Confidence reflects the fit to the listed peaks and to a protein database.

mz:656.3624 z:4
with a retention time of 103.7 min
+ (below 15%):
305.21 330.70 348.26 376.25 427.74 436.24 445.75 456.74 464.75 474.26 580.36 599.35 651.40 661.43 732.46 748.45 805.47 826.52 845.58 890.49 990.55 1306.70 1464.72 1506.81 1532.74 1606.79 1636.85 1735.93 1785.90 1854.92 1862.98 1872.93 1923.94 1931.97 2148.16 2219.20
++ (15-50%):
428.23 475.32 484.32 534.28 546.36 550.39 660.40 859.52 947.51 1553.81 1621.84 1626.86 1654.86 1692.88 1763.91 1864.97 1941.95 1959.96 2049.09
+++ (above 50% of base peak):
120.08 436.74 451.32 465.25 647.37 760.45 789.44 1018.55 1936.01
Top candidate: no confident match
Precursor neutral mass: 2621.420 Da

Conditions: organism=Rattus norvegicus. Sample details: material: hippocampus; time: aged (70 weeks old at start); tmt mix: ethanol gavage and water gavage rats; fraction: 15. Protease: trypsin. Data were collected on Q Exactive HF.